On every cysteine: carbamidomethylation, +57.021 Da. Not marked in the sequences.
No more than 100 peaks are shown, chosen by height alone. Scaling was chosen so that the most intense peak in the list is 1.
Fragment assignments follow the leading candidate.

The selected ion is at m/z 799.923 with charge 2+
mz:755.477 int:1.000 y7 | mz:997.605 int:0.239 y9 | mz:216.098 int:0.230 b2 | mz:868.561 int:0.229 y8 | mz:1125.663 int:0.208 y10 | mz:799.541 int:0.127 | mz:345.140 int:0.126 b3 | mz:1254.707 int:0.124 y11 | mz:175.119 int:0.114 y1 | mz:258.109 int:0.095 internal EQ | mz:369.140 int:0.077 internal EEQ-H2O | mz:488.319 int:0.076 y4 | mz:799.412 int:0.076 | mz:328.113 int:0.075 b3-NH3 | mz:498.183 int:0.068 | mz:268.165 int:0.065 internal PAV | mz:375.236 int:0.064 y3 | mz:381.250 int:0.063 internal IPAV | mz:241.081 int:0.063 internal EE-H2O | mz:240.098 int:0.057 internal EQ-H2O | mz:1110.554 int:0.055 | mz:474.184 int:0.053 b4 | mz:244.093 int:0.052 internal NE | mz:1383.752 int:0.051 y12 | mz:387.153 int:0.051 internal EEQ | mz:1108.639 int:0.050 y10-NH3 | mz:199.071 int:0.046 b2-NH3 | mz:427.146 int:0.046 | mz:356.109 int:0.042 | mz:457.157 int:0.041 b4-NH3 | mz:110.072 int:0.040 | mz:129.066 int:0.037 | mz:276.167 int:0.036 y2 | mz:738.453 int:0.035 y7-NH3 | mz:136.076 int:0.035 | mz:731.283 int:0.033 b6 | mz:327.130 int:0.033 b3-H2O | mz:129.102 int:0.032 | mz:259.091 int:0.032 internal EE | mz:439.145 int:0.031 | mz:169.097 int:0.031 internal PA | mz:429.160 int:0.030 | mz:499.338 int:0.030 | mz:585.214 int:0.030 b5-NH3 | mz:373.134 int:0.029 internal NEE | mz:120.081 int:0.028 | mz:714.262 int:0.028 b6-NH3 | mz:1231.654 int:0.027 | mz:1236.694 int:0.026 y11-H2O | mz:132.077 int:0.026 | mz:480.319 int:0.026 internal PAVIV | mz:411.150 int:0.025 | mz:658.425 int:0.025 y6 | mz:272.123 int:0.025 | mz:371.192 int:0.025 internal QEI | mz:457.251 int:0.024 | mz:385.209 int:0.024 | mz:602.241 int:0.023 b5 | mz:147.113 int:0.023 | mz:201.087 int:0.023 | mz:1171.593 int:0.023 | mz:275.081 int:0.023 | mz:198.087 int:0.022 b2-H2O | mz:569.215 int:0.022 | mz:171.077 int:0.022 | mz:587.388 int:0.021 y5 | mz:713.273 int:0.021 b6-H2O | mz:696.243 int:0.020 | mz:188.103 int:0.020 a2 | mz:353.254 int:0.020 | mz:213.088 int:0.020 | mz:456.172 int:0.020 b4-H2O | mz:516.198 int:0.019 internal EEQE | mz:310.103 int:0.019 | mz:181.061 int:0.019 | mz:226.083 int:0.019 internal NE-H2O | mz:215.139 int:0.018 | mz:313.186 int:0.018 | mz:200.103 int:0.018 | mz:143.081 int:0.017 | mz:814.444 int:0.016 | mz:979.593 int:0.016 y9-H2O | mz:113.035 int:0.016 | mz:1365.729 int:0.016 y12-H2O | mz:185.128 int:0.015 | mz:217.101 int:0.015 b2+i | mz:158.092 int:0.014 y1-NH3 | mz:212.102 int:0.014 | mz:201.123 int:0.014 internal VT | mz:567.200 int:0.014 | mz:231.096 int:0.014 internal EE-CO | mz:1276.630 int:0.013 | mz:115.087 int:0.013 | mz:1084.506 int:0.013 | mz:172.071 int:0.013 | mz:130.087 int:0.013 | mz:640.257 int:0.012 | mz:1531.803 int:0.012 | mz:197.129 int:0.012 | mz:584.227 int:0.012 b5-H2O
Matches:
#1 TNEEQEIPAVIVTR - near certain, 99%
Modified residues: none; Formula: C68H115N19O25; Monoisotopic mass: 1597.8312 Da; Matched intensity: 75%; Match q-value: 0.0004; Observed mass: 1597.831 Da; Order taken from the database: T1-N2

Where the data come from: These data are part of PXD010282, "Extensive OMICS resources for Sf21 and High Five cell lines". The study covers Spodoptera frugiperda and Trichoplusia ni. Experimental condition: strain: Sf21; material: cells; extract: tryptic peptides, high pH reversed-phase prefractionated; method: MaxQuant Andromeda peak list, HCD FTMS. The peptides come from proteins digested with trypsin. Fragment peaks have been charge-reduced to 1+ wherever their charge could be determined.